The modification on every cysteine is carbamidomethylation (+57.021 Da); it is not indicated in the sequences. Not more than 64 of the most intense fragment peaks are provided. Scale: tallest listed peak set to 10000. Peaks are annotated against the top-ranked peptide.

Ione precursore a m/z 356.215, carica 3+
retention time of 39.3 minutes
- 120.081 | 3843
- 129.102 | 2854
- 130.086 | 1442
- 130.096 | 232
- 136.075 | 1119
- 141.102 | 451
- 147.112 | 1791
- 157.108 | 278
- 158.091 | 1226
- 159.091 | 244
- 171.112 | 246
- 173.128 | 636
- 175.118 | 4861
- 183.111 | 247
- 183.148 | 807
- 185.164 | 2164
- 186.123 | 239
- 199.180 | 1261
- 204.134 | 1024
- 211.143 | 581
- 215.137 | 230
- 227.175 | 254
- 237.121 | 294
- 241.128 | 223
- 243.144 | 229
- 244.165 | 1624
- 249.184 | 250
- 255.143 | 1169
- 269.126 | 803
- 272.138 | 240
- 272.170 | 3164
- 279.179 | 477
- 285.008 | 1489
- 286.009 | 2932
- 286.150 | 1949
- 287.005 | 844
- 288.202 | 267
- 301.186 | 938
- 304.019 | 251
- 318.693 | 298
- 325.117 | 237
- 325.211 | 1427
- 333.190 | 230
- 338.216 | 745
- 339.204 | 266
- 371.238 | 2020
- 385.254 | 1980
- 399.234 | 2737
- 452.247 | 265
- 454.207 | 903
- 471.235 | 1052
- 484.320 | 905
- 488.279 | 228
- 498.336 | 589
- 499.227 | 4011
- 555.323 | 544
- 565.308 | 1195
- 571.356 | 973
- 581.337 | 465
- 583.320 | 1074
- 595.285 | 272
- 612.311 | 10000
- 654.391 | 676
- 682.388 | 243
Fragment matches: 157.108 (y1-18); 158.091 (y1-17); 175.118 (y1); 255.143 (y2-17); 269.126 (b2-17); 272.170 (y2); 286.150 (b2); 371.238 (a3); 385.254 (y3); 399.234 (b3); 484.320 (y4); 555.323 (a5); 565.308 (b5-18); 571.356 (y5); 583.320 (b5); 654.391 (a6); 682.388 (b6)
Possible peptides:
1. RELPSVLPR (confidence 99%)
Mods: none; Bonds covered: 7 of 8; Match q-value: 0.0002; Protein match: FIGNL1-interacting regulator of recombination and mitosis (Firrm, Q3TQQ9); Residues: 27-35; Residues whose order the peaks leave open: R1-E2

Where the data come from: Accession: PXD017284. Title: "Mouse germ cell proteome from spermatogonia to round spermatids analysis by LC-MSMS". The sample comes from Mus musculus. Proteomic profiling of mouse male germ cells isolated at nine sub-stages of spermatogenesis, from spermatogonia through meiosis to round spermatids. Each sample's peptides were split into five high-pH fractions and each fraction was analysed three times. The proteins had been digested by trypsin. Data were collected with HCD fragmentation on Q Exactive HF.